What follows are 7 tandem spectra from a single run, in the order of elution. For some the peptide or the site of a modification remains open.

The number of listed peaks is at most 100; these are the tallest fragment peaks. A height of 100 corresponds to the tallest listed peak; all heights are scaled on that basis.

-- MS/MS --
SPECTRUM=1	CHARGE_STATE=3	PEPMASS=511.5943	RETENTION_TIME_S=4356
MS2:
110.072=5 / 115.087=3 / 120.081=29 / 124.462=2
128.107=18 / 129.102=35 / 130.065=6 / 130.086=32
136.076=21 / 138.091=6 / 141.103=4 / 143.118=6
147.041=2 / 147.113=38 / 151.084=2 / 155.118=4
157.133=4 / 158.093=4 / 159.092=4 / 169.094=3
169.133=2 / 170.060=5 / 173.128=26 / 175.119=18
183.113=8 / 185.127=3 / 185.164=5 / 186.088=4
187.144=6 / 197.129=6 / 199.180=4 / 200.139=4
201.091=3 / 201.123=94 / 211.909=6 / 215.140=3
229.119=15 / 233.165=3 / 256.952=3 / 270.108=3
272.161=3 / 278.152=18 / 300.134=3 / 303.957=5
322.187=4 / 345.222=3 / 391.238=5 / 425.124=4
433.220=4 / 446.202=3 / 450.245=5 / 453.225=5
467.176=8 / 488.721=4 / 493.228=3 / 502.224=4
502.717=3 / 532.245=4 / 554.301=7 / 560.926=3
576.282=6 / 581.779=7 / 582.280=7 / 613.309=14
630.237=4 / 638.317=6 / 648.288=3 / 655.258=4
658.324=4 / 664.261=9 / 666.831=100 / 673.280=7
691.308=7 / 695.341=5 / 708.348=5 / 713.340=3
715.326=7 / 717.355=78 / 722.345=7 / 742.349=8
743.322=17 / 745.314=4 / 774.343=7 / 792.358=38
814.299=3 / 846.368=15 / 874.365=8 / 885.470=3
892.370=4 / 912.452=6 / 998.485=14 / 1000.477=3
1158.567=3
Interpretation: VTGLVEGLEYQFR and a sodium ion in place of a proton (+21.982 Da), position not fixed by the fragments
Confidence: 0.90
From protein: Titin (Ttn, A2ASS6)
Residues: 30691-30703
Marked peaks: {"y11^2+": 666.831, "b2": 201.123, "y12^2+": 717.355, "immonium F": 120.081, "a2": 173.128, "immonium Y": 136.076, "y1": 175.119, "y4": 613.309, "y5": 742.349, "b2-H2O": 183.113, "y9^2+ iso1": 582.280, "y9^2+": 581.779, "y10^2+": 638.317, "y7": 912.452, "y12-H2O^2+": 708.348, "y3": 450.245, "y11-NH3^2+": 658.324, "y2": 322.187, "y8^2+": 532.245, "y3-NH3": 433.220, "y1-NH3": 158.093, "int TGL": 272.161}

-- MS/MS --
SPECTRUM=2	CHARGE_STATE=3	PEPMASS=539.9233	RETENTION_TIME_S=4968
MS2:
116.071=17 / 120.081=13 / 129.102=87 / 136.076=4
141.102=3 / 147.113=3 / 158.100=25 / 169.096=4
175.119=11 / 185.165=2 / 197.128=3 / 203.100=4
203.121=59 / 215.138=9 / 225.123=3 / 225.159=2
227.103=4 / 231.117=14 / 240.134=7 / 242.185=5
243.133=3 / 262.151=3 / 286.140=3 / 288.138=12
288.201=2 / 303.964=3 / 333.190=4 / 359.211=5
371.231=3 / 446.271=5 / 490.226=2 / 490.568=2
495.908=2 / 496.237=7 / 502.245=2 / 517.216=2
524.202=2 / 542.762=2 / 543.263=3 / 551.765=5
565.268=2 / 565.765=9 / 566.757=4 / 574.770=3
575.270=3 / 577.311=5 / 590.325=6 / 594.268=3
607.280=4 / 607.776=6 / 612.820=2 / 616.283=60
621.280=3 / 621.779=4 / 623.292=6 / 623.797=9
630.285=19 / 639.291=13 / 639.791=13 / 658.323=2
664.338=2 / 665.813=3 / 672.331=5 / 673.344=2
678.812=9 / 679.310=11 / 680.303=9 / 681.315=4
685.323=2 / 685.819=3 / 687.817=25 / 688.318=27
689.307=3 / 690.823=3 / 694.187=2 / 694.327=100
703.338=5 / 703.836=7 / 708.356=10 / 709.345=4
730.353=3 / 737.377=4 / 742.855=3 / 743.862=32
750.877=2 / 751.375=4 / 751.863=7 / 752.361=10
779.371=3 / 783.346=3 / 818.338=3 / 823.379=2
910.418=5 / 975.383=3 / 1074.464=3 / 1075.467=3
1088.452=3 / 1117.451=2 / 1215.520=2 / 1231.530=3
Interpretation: MVGVPAAFDMMLTGR, carrying a sodium ion in place of a proton (+21.982 Da) at an undetermined site
Confidence: 0.90
From protein: Trifunctional enzyme subunit alpha, mitochondrial (Hadha, Q8BMS1)
Residues: 191-205
Marked peaks: {"y13^2+": 694.327, "y11^2+": 616.283, "a2": 203.121, "y14^2+": 743.862, "b2": 231.117, "immonium F": 120.081, "b3": 288.138, "y1": 175.119, "y6": 708.356, "int LT": 215.138, "int PAA": 240.134, "y11-NH3^2+": 607.776, "y4": 446.271, "b9": 910.418, "y5": 577.311, "y3": 333.190, "int PA": 169.096, "y11-H2O^2+": 607.280, "y12^2+": 665.813, "int VP": 197.128, "y13-NH3^2+": 685.819, "int PA-CO": 141.102, "y13-H2O^2+": 685.323}

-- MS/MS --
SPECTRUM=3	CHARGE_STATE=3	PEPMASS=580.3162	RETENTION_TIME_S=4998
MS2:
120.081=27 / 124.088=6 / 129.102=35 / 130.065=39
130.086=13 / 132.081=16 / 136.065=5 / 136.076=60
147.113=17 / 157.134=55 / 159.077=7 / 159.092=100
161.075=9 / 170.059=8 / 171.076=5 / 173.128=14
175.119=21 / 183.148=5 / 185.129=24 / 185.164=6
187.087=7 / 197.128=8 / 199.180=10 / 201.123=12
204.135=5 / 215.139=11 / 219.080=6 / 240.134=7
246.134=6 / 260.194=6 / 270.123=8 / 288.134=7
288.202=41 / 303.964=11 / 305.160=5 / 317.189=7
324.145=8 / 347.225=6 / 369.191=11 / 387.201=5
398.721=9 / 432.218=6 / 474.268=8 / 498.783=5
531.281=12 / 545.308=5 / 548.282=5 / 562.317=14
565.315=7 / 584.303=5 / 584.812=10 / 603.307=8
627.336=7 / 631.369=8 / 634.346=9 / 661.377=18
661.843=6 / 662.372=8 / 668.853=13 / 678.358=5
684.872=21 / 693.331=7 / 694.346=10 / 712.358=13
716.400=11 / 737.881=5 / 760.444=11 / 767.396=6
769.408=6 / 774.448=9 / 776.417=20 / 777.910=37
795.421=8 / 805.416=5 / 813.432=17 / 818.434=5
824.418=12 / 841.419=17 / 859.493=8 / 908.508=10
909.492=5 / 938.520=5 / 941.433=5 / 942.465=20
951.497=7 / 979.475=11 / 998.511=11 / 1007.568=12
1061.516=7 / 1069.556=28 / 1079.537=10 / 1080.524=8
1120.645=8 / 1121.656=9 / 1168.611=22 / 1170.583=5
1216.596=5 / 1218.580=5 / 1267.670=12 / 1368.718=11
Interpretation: LAWTVVASEVVTNSLK and a sodium ion in place of a proton (+21.982 Da), position not fixed by the fragments
Confidence: 0.90
From protein: Titin (Ttn, A2ASS6)
Residues: 25553-25568
Marked peaks: {"immonium W": 159.092, "a2": 157.134, "y14^2+": 777.910, "y1-H2O": 129.102, "y10": 1069.556, "b2": 185.129, "y11": 1168.611, "y13^2+": 684.872, "y6": 661.377, "y15^2+": 813.432, "y1": 147.113, "y5": 562.317, "y1-NH3": 130.086, "y12": 1267.670, "y9": 998.511, "int WTV-H2O": 369.191, "y7": 760.444, "b9": 979.475, "y13": 1368.718, "y11^2+": 584.812, "y12^2+": 634.346, "y3": 347.225, "y2": 260.194, "y14-NH3^2+": 769.408, "int WTV": 387.201}

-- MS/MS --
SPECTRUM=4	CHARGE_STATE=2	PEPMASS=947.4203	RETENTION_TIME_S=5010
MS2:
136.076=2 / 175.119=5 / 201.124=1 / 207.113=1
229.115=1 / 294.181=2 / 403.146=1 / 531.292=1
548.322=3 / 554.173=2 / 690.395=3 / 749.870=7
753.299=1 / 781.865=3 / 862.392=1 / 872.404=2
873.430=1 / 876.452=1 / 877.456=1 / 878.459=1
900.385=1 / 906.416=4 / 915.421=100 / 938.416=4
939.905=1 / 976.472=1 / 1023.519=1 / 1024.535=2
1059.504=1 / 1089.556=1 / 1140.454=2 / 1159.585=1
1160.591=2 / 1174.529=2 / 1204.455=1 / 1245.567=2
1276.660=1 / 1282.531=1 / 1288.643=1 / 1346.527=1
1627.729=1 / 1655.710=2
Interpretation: MTVGC[Carbamidomethyl]VAGDEESYTVFK isolated at M+1
Confidence: 0.75
Marked peaks: {"precursor-NH3^2+": 938.416, "y2": 294.181, "y10": 1174.529, "y16-H2O^2+": 872.404, "y11": 1245.567, "immonium Y": 136.076, "y7": 873.430}

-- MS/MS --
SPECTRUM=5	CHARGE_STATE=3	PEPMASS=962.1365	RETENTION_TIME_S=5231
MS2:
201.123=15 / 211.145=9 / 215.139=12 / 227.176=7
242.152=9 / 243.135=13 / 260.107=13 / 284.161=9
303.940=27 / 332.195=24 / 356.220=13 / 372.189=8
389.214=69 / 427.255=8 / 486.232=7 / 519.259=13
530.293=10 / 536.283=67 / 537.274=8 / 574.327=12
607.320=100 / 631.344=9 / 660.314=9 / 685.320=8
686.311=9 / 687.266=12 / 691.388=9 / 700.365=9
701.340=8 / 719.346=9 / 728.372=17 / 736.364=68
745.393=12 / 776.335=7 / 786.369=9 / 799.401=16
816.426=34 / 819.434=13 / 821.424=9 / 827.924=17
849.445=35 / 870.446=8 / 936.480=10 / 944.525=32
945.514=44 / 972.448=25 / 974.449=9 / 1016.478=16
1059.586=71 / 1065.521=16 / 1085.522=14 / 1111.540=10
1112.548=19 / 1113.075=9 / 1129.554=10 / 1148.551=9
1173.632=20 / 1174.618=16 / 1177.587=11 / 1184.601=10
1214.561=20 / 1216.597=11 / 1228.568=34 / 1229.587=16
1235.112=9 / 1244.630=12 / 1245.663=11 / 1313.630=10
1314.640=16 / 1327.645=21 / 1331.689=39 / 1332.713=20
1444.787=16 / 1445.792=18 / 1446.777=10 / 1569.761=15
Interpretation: DDRGQDVSVLEVGGKVYEDMILAMSR isolated at M+2
Confidence: 0.90
Elemental formula: C121H200N34O43S2
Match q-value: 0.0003
From protein: Myomesin 2 (Myom2, Q14BI5)
Residues: 1204-1229
Marked peaks: {"y10": 1228.568, "b9": 972.448, "y11": 1327.645, "b11": 1214.561, "b16^2+": 827.924, "y12^2+": 728.372, "y9": 1065.521, "b12 iso1": 1314.640, "y14": 1569.761, "b10": 1085.522, "b6": 687.266, "b12": 1313.630, "y8": 936.480, "y7": 821.424}

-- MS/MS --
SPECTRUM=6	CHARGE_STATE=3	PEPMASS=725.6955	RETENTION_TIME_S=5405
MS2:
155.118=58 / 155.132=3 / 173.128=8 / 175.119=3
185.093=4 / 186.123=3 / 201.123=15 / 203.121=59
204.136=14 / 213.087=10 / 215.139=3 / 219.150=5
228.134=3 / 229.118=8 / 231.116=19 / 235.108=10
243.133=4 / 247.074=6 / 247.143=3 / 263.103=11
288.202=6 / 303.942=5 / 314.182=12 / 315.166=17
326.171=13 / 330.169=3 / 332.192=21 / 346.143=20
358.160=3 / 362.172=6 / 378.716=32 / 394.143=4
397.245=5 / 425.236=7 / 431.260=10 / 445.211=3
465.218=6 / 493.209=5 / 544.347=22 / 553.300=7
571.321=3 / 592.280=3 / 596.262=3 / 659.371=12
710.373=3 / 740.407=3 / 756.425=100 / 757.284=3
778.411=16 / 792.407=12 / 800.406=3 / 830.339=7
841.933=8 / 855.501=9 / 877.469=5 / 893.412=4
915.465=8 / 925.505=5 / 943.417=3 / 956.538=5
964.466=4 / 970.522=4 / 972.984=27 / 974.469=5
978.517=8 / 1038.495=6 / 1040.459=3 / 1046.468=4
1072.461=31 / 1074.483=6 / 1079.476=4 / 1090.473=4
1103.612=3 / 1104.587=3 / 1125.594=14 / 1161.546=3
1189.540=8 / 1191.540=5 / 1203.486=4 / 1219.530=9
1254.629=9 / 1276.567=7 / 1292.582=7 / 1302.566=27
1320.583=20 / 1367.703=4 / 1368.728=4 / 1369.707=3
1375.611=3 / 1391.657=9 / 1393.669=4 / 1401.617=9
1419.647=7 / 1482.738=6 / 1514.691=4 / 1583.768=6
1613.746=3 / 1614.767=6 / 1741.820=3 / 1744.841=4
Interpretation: VMDFVTDLEFTVPDLVQGK with a sodium ion in place of a proton (+21.982 Da); the site is not settled
Confidence: 0.90
From protein: Titin (Ttn, A2ASS6)
Residues: 15326-15344
Marked peaks: {"y7": 756.425, "a2": 203.121, "y7^2+": 378.716, "b9": 1072.461, "y17^2+": 972.984, "b11-H2O": 1302.566, "y5": 544.347, "y3": 332.192, "b3": 346.143, "b11": 1320.583, "b2": 231.116, "y3-NH3": 315.166, "int VT": 201.123, "y2": 204.136, "int PDL": 326.171, "y3-H2O": 314.182, "y14^2+": 792.407, "y6": 659.371, "int DF": 263.103, "int PD": 213.087, "y4": 431.260, "int DF-CO": 235.108, "b12-H2O": 1401.617, "a12": 1391.657, "b10": 1219.530, "y8": 855.501, "y16^2+": 915.465, "y15^2+": 841.933, "int VT-CO": 173.128, "int DL": 229.118, "int VPDL": 425.236, "int PDLVQ": 553.300, "b7": 830.339, "b12": 1419.647, "a11": 1292.582, "y14": 1583.768, "y18^2+": 1038.495, "int MD": 247.074, "int DFV": 362.172, "y13": 1482.738, "a4": 465.218, "int FV-CO": 219.150, "b4": 493.209, "y9": 956.538, "a10": 1191.540, "int MDF": 394.143, "int LE": 243.133, "int PD-CO": 185.093, "b15": 1744.841, "y17-NH3^2+": 964.466, "int LE-CO": 215.139, "y10": 1103.612, "y2-H2O": 186.123, "int FV": 247.143, "int VQ": 228.134, "b8": 943.417, "b5": 592.280}

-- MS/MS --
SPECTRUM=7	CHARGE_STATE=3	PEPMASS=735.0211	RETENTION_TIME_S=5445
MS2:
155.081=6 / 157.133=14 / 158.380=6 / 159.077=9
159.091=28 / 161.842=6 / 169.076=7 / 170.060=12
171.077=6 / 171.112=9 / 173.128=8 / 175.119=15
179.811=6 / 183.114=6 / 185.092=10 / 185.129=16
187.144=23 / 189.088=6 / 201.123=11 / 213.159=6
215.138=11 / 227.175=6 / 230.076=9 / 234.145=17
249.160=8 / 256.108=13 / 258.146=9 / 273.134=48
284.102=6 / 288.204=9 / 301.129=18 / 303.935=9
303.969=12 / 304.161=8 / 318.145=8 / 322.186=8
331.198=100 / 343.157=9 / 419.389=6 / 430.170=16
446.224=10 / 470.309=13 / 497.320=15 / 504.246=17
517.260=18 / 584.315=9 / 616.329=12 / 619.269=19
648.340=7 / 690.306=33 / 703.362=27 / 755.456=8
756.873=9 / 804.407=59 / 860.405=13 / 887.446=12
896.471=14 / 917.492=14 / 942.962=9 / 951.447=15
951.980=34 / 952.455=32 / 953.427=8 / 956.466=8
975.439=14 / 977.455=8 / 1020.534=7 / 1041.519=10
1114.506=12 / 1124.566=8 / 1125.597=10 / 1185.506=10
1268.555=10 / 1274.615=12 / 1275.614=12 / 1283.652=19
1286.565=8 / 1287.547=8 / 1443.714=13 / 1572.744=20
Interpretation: NWEGLESLYATLTSVADPSK with a sodium ion in place of a proton (+21.982 Da); the site is not settled
Confidence: 0.90
From protein: Dehydrogenase/reductase SDR family member 7C (Dhrs7c, Q8CHS7)
Residues: 70-89
Marked peaks: {"y3": 331.198, "y8": 804.407, "a2": 273.134, "immonium W": 159.091, "y7": 703.362, "int TL-CO": 187.144, "y5": 517.260, "b2": 301.129, "y2": 234.145, "b3": 430.170, "y9": 917.492, "y17^2+": 887.446, "y6": 616.329, "int TL": 215.138, "int SL": 201.123, "y4": 446.224, "b10": 1185.506, "b11-H2O": 1268.555, "int PS": 185.092, "y18-H2O^2+": 942.962, "int GL": 171.112, "int SVA": 258.146, "b11": 1286.565, "int SL-CO": 173.128, "int TS-H2O": 171.077, "int SL-H2O": 183.114, "b2-NH3": 284.102, "int TS": 189.088}

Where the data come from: Material from Mus musculus was analysed. The study examines brain proteome changes in a creatine transporter (Slc6a8) knockout mouse model of creatine transporter deficiency and the effect of intranasal dodecyl creatine ester treatment. Label-free proteomics was done on cortex, hippocampus, cerebellum, brain stem and muscle from wild-type, vehicle-treated knockout and treated knockout mice (8 per group). This run set holds vehicle-treated knockout and wild-type mice. Peptides were produced with trypsin as the protease. Peptides were fragmented with HCD and the spectra were recorded on Q Exactive HF.